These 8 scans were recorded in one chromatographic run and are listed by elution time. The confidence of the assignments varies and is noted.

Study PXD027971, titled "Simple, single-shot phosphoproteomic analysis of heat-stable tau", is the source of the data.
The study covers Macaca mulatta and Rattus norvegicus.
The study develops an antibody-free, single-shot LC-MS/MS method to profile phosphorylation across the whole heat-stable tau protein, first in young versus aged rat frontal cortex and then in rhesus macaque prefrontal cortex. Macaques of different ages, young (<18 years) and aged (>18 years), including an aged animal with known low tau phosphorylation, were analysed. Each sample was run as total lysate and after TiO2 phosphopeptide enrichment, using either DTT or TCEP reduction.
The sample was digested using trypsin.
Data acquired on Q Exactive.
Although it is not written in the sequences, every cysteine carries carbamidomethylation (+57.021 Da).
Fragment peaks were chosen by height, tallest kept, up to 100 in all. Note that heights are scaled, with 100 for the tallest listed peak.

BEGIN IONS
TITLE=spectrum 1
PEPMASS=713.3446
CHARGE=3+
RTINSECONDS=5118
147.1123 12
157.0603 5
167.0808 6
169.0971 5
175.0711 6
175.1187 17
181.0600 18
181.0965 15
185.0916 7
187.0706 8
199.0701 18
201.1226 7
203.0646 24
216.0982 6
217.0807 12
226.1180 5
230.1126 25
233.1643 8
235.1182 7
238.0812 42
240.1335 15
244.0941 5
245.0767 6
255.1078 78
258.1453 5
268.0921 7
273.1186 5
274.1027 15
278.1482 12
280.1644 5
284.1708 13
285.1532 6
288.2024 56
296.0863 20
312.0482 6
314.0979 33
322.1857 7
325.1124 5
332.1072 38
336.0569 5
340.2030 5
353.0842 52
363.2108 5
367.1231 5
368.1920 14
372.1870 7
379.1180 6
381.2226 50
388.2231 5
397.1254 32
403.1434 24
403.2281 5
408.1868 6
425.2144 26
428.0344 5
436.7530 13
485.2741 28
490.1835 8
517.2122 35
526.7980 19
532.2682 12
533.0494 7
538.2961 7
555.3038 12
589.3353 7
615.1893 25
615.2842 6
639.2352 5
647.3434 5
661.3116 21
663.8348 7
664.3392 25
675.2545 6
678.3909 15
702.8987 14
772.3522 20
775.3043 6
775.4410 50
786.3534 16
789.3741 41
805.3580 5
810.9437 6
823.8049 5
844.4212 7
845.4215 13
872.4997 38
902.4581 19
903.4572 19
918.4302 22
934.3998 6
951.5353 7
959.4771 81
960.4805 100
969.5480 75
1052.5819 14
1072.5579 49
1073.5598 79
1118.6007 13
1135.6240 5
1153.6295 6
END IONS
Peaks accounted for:
255.1078 → SQG-H2O internal
969.5480 → y9
775.4410 → y7
381.2226 → y3
332.1072 → b3
872.4997 → y8
314.0979 → b3-H2O
485.2741 → y9 2+
403.1434 → b4
526.7980 → y10-H3PO4 2+
199.0701 → b2-H2O
274.1027 → SDA internal
678.3909 → y6
1052.5819 → y10-H3PO4
436.7530 → y8 2+
284.1708 → y2
217.0807 → b2
147.1123 → y1
589.3353 → PPPPSI internal
951.5353 → y9-H2O
372.1870 → SQGV internal
285.1532 → QGV internal
1153.6295 → y11-H3PO4
675.2545 → b7
363.2108 → y3-H2O
273.1186 → SQG internal
388.2231 → y7 2+
Assignment: (ac)-SSDASQGVITT(ph)PPPPSIPHK
P(correct): 0.98
Elemental formula: C90H145N24O34P

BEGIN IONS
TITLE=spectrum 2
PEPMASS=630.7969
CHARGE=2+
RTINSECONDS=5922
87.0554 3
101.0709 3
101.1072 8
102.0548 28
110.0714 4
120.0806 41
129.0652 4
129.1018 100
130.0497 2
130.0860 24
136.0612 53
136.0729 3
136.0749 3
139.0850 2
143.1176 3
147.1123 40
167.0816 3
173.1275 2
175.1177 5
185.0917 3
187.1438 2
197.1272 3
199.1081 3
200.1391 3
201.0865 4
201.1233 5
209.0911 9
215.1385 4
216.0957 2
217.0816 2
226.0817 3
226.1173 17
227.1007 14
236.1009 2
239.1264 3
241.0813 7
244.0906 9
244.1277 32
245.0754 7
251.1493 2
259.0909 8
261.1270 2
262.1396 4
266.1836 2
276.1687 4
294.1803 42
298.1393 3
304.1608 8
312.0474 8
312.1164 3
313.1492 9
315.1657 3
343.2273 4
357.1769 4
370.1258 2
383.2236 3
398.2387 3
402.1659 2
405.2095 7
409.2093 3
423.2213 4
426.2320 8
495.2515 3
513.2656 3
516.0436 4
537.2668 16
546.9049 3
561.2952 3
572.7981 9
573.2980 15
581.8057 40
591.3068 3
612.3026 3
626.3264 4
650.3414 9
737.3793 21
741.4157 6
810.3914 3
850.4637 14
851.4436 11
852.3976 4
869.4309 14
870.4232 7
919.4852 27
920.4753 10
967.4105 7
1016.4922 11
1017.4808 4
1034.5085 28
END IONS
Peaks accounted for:
129.1018 → y1-H2O
294.1803 → y2
120.0806 → F immonium
581.8057 → parent-H3PO4 2+
147.1123 → y1
244.1277 → b2
102.0548 → E immonium
1034.5085 → y9-H3PO4
919.4852 → y8-H3PO4
130.0860 → y1-NH3
737.3793 → y6
226.1173 → b2-H2O
537.2668 → y4
869.4309 → b8-H3PO4
227.1007 → b2-NH3
850.4637 → y7
1016.4922 → b9-H3PO4
313.1492 → b3-H3PO4
650.3414 → y5
244.0906 → NE internal
426.2320 → b4-H3PO4
101.1072 → a1
405.2095 → y3-H2O
967.4105 → b8
201.1233 → LS internal
423.2213 → y3
276.1687 → y2-H2O
357.1769 → INE internal
315.1657 → SIN internal
87.0554 → N immonium
226.0817 → NE-H2O internal
513.2656 → b5-H3PO4
216.0957 → NE-CO internal
173.1275 → LS-CO internal
Assignment: KDS(ph)LSINEFK
P(correct): 0.99
Elemental formula: C52H86N13O21P; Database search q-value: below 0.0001

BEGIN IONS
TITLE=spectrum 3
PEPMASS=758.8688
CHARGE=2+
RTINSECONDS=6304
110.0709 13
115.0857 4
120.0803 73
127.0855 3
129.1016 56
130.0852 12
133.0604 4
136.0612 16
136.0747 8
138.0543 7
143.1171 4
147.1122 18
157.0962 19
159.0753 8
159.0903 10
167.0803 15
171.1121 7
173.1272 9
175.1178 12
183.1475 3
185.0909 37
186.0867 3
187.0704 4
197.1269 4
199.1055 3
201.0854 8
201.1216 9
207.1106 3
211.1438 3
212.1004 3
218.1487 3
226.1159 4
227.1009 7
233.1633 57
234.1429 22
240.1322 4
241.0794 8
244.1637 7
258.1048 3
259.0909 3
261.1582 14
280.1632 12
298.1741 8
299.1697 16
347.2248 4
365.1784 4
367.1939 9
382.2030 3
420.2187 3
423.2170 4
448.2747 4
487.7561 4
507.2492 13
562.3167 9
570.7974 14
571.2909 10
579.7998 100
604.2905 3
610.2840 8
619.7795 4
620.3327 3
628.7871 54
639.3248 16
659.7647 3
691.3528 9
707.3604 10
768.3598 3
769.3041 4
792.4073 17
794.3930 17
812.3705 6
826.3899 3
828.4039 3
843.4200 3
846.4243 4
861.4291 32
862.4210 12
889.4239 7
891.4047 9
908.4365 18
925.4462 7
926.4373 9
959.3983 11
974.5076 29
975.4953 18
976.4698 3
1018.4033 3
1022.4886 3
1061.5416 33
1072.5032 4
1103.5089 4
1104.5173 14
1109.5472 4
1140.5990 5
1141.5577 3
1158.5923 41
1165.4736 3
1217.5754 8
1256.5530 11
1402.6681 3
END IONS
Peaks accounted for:
579.7998 → y11-H3PO4 2+
120.0803 → F immonium
233.1633 → a2
129.1016 → y1-H2O
628.7871 → y11 2+
1158.5923 → y11-H3PO4
185.0909 → PS internal
1061.5416 → y10-H3PO4
861.4291 → y8-H3PO4
974.5076 → y9-H3PO4
234.1429 → y2
147.1122 → y1
792.4073 → y7
167.0803 → PS-H2O internal
261.1582 → b2
280.1632 → LPS-H2O internal
130.0852 → y1-NH3
959.3983 → y8
1256.5530 → y11
691.3528 → y6
201.1216 → SI internal
173.1272 → SI-CO internal
562.3167 → y5
298.1741 → LPS internal
347.2248 → y3
487.7561 → y9-H3PO4 2+
619.7795 → y11-H2O 2+
1072.5032 → y9
448.2747 → y4
183.1475 → LP-CO internal
211.1438 → LP internal
Assignment: FLPSIS(ph)TENTLSK
P(correct): 0.99
Elemental formula: C64H106N15O25P; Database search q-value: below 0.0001
Apparently also in the isolation window: GVSGDRDENSFSLNSSLSSSAR, charge 3, m/z 758.02; its peaks: b2 157.0962, y1 175.1178, y4 420.2187, y5 507.2492, y6 620.3327, y7 707.3604, y8 794.3930, y9 908.4365

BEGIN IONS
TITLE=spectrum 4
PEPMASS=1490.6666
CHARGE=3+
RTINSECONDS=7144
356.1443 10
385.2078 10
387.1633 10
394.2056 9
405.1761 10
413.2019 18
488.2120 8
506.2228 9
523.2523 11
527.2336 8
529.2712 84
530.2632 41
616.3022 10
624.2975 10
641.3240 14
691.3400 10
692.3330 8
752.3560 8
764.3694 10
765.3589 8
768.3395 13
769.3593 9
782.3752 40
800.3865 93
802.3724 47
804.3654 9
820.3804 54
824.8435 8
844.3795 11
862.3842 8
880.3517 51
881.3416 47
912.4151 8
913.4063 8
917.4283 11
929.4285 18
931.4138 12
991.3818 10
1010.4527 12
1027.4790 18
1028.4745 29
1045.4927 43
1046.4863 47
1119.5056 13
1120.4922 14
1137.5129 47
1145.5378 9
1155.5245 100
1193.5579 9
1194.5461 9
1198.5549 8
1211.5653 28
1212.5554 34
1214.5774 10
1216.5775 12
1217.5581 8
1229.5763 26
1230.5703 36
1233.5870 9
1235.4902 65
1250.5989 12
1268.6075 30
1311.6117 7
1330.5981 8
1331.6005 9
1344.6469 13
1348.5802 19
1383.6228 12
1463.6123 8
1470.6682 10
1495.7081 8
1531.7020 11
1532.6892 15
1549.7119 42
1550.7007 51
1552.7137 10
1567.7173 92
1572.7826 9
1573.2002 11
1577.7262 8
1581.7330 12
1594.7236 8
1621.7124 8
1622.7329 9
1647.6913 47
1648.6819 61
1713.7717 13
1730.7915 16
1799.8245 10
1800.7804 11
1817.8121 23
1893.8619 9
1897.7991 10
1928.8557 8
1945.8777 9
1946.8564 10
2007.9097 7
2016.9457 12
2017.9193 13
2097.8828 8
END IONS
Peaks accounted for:
1155.5245 → y10
800.3865 → y7
1567.7173 → y14
529.2712 → y4
820.3804 → b7
1550.7007 → y14-NH3
802.3724 → b7-H2O
1137.5129 → y10-H2O
1045.4927 → b9
1549.7119 → y14-H2O
782.3752 → y7-H2O
1230.5703 → b11 isotope
1212.5554 → b11-NH3
1268.6075 → y11
1028.4745 → b9-NH3
1211.5653 → b11-H2O
1229.5763 → b11
1817.8121 → y16
1027.4790 → b9-H2O
413.2019 → PSDL internal
929.4285 → y8
1730.7915 → y15
1250.5989 → y11-H2O
1383.6228 → y12
1800.7804 → y16-NH3
523.2523 → b9 2+
917.4283 → b8
356.1443 → PEE internal
405.1761 → b3
1552.7137 → b29-H3PO4 2+
616.3022 → y5
387.1633 → b3-H2O
1470.6682 → y13
691.3400 → b6
394.2056 → PPAQ internal
1945.8777 → y17
506.2228 → b4
1928.8557 → y17-NH3
488.2120 → b4-H2O
Assignment: EFQTGKEPQPSPPAQET(ph)GYSTLAQSYPSDLPEEPSSPQER
P(correct): 0.45
Not ruled out: EFQTGKEPQPSPPAQETGYS(ph)TLAQSYPSDLPEEPSSPQER (confidence 0.30); EFQTGKEPQPS(ph)PPAQETGYSTLAQSYPSDLPEEPSSPQER (confidence 0.15); EFQTGKEPQPSPPAQETGYST(ph)LAQSYPSDLPEEPSSPQER (confidence 0.10)
The doubt is over which residue is modified.

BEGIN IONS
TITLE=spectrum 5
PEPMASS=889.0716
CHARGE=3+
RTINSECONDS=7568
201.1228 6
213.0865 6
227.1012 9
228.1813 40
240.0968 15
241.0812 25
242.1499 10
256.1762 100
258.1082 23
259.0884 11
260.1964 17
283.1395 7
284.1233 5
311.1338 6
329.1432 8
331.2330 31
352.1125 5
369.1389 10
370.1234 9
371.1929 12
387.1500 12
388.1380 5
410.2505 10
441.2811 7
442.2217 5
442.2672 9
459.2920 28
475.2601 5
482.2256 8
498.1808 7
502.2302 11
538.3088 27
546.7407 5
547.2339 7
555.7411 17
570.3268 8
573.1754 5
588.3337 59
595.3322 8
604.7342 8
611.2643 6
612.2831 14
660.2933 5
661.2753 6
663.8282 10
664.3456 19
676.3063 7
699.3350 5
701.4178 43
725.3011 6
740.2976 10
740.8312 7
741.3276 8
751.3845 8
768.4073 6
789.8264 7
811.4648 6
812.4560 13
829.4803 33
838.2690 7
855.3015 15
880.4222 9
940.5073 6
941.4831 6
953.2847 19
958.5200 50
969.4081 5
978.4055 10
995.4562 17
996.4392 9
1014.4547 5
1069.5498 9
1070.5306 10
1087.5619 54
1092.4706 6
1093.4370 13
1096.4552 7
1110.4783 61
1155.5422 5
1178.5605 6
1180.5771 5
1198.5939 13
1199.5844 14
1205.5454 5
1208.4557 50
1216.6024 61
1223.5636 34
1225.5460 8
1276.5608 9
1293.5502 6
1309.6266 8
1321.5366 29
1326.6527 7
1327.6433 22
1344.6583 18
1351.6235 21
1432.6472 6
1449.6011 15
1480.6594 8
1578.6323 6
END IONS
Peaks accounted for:
256.1762 → b2
1216.6024 → y10
1110.4783 → b11-H3PO4
588.3337 → y5
1087.5619 → y9
1208.4557 → b11
958.5200 → y8
701.4178 → y6
228.1813 → a2
1223.5636 → b12-H3PO4
829.4803 → y7
331.2330 → y3
1321.5366 → b12
459.2920 → y4
538.3088 → b5
258.1082 → QE internal
1327.6433 → y11-NH3
1351.6235 → b13-H3PO4
664.3456 → b7-H3PO4
1344.6583 → y11
260.1964 → y2
555.7411 → b11-H3PO4 2+
995.4562 → b10-H3PO4
240.0968 → QE-H2O internal
1449.6011 → b13
1199.5844 → y10-NH3
612.2831 → b12-H3PO4 2+
1198.5939 → y10-H2O
812.4560 → y7-NH3
1093.4370 → b10
387.1500 → QEE internal
371.1929 → LQE internal
1070.5306 → y9-NH3
978.4055 → b9
369.1389 → QEE-H2O internal
663.8282 → y11-H2O 2+
410.2505 → b4
242.1499 → LQ internal
880.4222 → b9-H3PO4
442.2672 → y4-NH3
1069.5498 → y9-H2O
751.3845 → b8-H3PO4
329.1432 → EQA internal
595.3322 → b6
604.7342 → b11 2+
570.3268 → y5-H2O
741.3276 → b14-H3PO4 2+ isotope
1480.6594 → b14-H3PO4
441.2811 → y4-H2O
1326.6527 → y11-H2O
740.8312 → b14-H3PO4 2+
789.8264 → b14 2+
283.1395 → PGQ internal
941.4831 → y8-NH3
311.1338 → EQA-H2O internal
725.3011 → b13 2+
1293.5502 → a12
661.2753 → b12 2+
811.4648 → y7-H2O
1578.6323 → b14
940.5073 → y8-H2O
Assignment: RVPGQGS(ph)SEDDLQEEEQIEQAIK
P(correct): 0.75
Not ruled out: RVPGQGSS(ph)EDDLQEEEQIEQAIK (confidence 0.20)
The doubt is over which residue is modified.

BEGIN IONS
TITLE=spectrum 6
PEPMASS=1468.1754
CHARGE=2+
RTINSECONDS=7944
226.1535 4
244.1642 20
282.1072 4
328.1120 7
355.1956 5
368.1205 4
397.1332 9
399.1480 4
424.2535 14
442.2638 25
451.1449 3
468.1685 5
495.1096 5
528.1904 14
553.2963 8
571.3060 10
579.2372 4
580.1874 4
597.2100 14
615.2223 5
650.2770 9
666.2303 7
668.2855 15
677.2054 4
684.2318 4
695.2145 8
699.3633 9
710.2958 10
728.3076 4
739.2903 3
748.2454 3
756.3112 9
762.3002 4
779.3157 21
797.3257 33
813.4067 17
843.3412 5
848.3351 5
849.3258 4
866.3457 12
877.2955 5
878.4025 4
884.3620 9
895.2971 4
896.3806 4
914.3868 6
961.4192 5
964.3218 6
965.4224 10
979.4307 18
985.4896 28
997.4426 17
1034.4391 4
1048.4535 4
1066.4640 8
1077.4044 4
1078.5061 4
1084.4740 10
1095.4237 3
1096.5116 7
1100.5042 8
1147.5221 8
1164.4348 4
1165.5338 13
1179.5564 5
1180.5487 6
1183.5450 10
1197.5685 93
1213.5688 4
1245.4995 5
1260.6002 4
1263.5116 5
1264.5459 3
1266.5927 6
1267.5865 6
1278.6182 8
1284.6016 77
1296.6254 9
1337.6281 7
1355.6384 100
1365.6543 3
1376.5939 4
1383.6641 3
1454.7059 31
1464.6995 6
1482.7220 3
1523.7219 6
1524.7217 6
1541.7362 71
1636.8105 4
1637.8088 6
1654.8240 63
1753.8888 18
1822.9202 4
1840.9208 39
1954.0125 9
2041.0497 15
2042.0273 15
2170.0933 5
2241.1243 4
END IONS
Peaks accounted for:
1355.6384 → y13
1197.5685 → y11
1284.6016 → y12
1541.7362 → y15
1654.8240 → y16
1840.9208 → y18
797.3257 → b8-H3PO4
1454.7059 → y14
985.4896 → y9
442.2638 → y4
244.1642 → y2
1753.8888 → y17
813.4067 → y7
997.4426 → b10-H3PO4
2041.0497 → y20
668.2855 → b7-H3PO4
424.2535 → y4-H2O
528.1904 → PDDAE internal
571.3060 → y5
1084.4740 → b11-H3PO4
1183.5450 → b12-H3PO4
1296.6254 → b13-H3PO4
1954.0125 → y19
699.3633 → y6
884.3620 → b9-H3PO4
553.2963 → y5-H2O
328.1120 → PDD internal
1337.6281 → y13-H2O
1180.5487 → y11-NH3
1524.7217 → y15-NH3
1267.5865 → y12-H2O isotope
964.3218 → b9-H2O
1266.5927 → y12-H2O
1637.8088 → y16-NH3
1523.7219 → y15-H2O
877.2955 → b8-H2O
1179.5564 → y11-H2O
355.1956 → VASP internal
615.2223 → PDDAES internal
1263.5116 → b12-H2O
2170.0933 → y21
495.1096 → S(ph)PDD internal
399.1480 → PDDA internal
1636.8105 → y16-H2O
1077.4044 → b10-H2O
2241.1243 → y22
895.2971 → b8
1164.4348 → b11-H2O
1822.9202 → y18-H2O
368.1205 → b3
226.1535 → y2-H2O
1376.5939 → b13-H2O
1482.7220 → b15-H3PO4
1383.6641 → b14-H3PO4
1095.4237 → b10
748.2454 → b7-H2O
Assignment: SLS(ph)PDDAESLSVLSVASPDTANQEPTPK
P(correct): 0.95
Elemental formula: C120H196N31O52P

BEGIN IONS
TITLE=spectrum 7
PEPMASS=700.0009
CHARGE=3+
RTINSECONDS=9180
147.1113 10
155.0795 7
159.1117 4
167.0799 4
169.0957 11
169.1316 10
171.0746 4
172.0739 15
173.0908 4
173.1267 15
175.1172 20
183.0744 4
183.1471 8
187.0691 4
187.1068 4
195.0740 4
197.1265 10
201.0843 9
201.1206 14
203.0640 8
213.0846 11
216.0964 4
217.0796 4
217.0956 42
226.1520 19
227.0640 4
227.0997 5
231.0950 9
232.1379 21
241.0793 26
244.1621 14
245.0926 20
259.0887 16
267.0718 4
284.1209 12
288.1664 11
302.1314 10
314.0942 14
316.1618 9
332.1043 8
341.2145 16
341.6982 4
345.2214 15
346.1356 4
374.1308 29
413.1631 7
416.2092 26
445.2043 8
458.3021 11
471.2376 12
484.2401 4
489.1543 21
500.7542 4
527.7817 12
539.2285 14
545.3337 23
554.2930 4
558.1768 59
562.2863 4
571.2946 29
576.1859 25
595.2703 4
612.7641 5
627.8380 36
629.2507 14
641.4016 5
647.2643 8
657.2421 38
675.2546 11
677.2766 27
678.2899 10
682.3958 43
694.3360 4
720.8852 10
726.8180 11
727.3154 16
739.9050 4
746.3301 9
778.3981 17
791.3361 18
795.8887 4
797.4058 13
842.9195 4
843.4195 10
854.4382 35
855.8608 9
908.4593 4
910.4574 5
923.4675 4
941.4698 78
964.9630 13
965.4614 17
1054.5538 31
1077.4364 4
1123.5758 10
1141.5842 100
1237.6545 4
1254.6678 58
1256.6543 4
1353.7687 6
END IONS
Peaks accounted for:
1141.5842 → y11
941.4698 → y9
1254.6678 → y12
682.3958 → y6
627.8380 → y12 2+
854.4382 → y8
1054.5538 → y10
571.2946 → y11 2+
545.3337 → y5
232.1379 → y2
175.1172 → y1
778.3981 → y15 2+
345.2214 → y3
173.1267 → IS-CO internal
201.1206 → IS internal
314.0942 → EDS-H2O internal
527.7817 → y10 2+
471.2376 → y9 2+
284.1209 → DSV-H2O internal
169.0957 → b2-H3PO4
458.3021 → y4
720.8852 → y14 2+
302.1314 → DSV internal
1123.5758 → y11-H2O
316.1618 → b3-H3PO4
746.3301 → b7-H3PO4
647.2643 → b6-H3PO4
203.0640 → DS internal
445.2043 → b4-H3PO4
332.1043 → EDS internal
159.1117 → SV-CO internal
187.1068 → SV internal
923.4675 → y9-H2O
267.0718 → b2
842.9195 → y16 2+
562.2863 → y11-H2O 2+
341.6982 → y6 2+
Assignment: VS(ph)FEDSVISLSGDHSIIGR
P(correct): 0.99
Elemental formula: C87H141N24O34P; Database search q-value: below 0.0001

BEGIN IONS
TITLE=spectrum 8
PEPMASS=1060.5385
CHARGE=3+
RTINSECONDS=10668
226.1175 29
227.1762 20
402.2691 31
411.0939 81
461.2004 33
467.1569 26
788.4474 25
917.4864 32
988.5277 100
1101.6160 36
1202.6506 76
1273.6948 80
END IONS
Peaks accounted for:
988.5277 → y10
1273.6948 → y13
1202.6506 → y12
1101.6160 → y11
917.4864 → y9
402.2691 → y4
226.1175 → PQ internal
788.4474 → y8
227.1762 → LL internal
Assignment: LSNVSSSGSINLLES(ph)PQLATLAEDVTAALAK
P(correct): 0.25
Not ruled out: LSNVS(ph)SSGSINLLESPQLATLAEDVTAALAK (confidence 0.05); LSNVSS(ph)SGSINLLESPQLATLAEDVTAALAK (confidence 0.05); LSNVSSSGS(ph)INLLESPQLATLAEDVTAALAK (confidence 0.05)
The doubt is over which residue is modified.